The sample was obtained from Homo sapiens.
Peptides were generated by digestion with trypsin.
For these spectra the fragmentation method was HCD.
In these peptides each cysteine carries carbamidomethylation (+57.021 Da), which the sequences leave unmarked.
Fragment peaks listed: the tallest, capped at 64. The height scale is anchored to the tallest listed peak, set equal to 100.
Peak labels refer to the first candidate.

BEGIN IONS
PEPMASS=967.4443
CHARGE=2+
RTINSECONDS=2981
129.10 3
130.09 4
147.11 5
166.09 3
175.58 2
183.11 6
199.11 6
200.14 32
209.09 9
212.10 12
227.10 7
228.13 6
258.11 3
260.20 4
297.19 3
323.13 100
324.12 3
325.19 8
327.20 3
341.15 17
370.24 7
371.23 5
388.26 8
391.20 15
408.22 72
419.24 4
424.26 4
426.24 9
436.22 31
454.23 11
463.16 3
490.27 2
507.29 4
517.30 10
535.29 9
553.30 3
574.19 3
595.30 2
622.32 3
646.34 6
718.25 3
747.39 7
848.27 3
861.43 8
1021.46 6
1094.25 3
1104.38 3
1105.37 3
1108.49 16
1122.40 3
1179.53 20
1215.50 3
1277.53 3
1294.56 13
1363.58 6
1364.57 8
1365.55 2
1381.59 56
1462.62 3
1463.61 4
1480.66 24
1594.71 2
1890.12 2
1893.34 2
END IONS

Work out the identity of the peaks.
y(1) at 147.11, y(2) at 260.20, y(3) at 388.26, y(4) at 517.30, y(5) at 646.34, y(6) at 747.39, y(7) at 861.43, y(8) at 1021.46, y(9) at 1108.49, y(10) at 1179.53, y(11) at 1294.56, y(12) at 1381.59, y(13) at 1480.66, b(2) at 227.10, b(3) at 341.15, b(4) at 454.23, b(5) at 553.30, y(1)-H2O at 129.10, y(1)-NH3 at 130.09, y(3)-H2O at 370.24, y(3)-NH3 at 371.23, y(11)-NH3 at 1277.53, y(12)-H2O at 1363.58, y(12)-NH3 at 1364.57, b(2)-H2O at 209.09, b(3)-H2O at 323.13, b(3)-NH3 at 324.12, b(4)-H2O at 436.22, b(5)-H2O at 535.29, b(6)-H2O at 622.32, a(2) at 199.11, a(4) at 426.24, internal-NI-CO at 200.14, internal-PN at 212.10, internal-NI at 228.13, internal-EQ at 258.11, internal-PNI at 325.19, internal-NIV at 327.20, internal-PNIV at 424.26, internal-SCNT at 463.16

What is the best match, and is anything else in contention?
- EPNIVSDASCNTEEQLK	99%